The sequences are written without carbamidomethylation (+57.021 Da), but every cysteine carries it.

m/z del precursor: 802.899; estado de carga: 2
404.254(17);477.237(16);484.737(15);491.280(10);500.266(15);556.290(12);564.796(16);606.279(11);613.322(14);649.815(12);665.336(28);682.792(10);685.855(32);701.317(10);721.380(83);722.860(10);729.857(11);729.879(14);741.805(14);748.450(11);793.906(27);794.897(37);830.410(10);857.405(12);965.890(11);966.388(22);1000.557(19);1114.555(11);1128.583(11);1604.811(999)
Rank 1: YAIEEHNKESKEK - secure
Elemental formula: C69H109N19O25 | Explained intensity: 85% | Cleavages seen: 8 of 12 | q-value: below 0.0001 | Observed mass: 1603.783 Da
Fragment assignments:
- y3 +KEK, 404.25
- y4 +S, 491.28
- y8^2, 500.27
- y9 +E, 1128.58
- y9^2, 564.80
- y11^2 +IE, 685.86
- y12^2 +A, 721.38
- b4, 477.24
- b5 +E, 606.28
- b11^2, 665.34
- b12^2 +E, 729.86
- b8-17^2, 484.74
- precursor-18^2, 793.91
- precursor, 1604.81

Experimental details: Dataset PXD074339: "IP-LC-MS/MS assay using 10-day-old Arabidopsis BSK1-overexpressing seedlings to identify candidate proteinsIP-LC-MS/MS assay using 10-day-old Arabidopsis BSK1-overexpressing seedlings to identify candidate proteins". The sample under study is from Arabidopsis thaliana. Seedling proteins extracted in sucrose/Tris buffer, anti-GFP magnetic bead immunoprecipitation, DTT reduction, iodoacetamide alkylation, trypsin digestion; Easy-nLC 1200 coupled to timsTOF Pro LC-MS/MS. Recorded for this sample: material: seedlings; time: 10 days; extract: anti-GFP immunoprecipitation. Peptides were produced with trypsin as the protease. Tandem mass spectra were obtained on timsTOF Pro by means of CID fragmentation.